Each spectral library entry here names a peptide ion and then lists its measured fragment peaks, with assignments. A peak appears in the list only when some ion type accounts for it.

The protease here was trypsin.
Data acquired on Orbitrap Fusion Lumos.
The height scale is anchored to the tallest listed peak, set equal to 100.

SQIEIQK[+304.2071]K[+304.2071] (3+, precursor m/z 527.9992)
ion at 216.098, 43 b2
ion at 305.214, 100 intact tag
ion at 329.182, 9 b3
ion at 356.216, 3 IEI internal
ion at 442.314, 14 y2^2
ion at 451.320, 48 y1
ion at 458.225, 4 b4
ion at 497.832, 6 y3-NH3^2
ion at 506.343, 24 y3^2
ion at 562.885, 22 y4^2
ion at 627.408, 11 y5^2
ion at 627.906, 13 y5^2 13C
ion at 683.949, 7 y6^2
Estimated probability: 99%

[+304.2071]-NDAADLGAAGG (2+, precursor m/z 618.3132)
ion at 187.071, 2 DA internal
ion at 200.103, 2 GAA internal
ion at 201.123, 2 DL-CO internal
ion at 204.098, 4 y3
ion at 229.118, 2 DL internal
ion at 257.124, 1 y4-H2O
ion at 286.139, 3 DLG internal
ion at 305.214, 1 intact tag
ion at 357.177, 1 ADLG internal
ion at 419.257, 3 b1
ion at 534.284, 19 b2
ion at 605.321, 19 b3
ion at 648.364, 2 a4
ion at 676.359, 14 b4
ion at 773.374, 2 b5-H2O
ion at 774.359, 2 b5-NH3
ion at 791.385, 100 b5
ion at 876.475, 1 a6
ion at 904.471, 4 b6
ion at 943.480, 1 b7-H2O
ion at 961.491, 9 b7
ion at 1032.524, 2 b8
Estimated probability: 99%

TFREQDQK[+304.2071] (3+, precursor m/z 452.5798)
ion at 221.128, 90 a2
ion at 305.214, 54 intact tag
ion at 388.197, 11 b3-NH3
ion at 389.179, 11 b6^2
ion at 405.224, 41 b3
ion at 434.297, 11 y1-NH3
ion at 446.579, 10 prec-H2O^3
ion at 506.272, 19 a4
ion at 529.238, 56 REQD internal
ion at 534.269, 30 b4
ion at 545.796, 22 y6-NH3^2
ion at 554.306, 25 y6^2
ion at 562.351, 100 y2-NH3
ion at 579.381, 18 y2
ion at 619.333, 16 y7-NH3^2
ion at 627.840, 45 y7^2
ion at 634.330, 39 a5
ion at 662.323, 34 b5
ion at 694.403, 13 y3
ion at 777.352, 62 b6
Estimated probability: 99%

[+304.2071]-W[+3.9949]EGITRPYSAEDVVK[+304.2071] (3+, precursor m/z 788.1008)
ion at 305.214, 32 intact tag
ion at 451.320, 100 y1
ion at 495.289, 25 b1
ion at 526.295, 19 b6^2
ion at 550.388, 43 y2
ion at 624.331, 32 b2
ion at 649.456, 54 y3
ion at 681.351, 13 b3
ion at 764.489, 17 y4
ion at 782.431, 19 prec-NH3^3
ion at 794.437, 18 b4
ion at 857.421, 29 b12^2
ion at 895.481, 11 b5
ion at 906.954, 14 b13^2
ion at 1034.562, 20 b6-NH3
ion at 1311.700, 12 b8
ion at 1713.848, 11 b12
Estimated probability: 90%

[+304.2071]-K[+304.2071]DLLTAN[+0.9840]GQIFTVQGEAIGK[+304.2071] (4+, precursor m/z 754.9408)
ion at 451.320, 24 y1
ion at 508.341, 75 y2
ion at 539.859, 26 b4^2
ion at 581.379, 9 b5-H2O^2
ion at 590.382, 21 b5^2
ion at 621.426, 26 y3
ion at 683.416, 25 b7^2
ion at 692.460, 18 y4
ion at 711.924, 20 b8^2
ion at 775.954, 100 b9^2
ion at 832.496, 59 b10^2
ion at 878.525, 16 y6
ion at 906.034, 15 b11^2
ion at 947.550, 21 b12-H2O^2
Estimated probability: 95%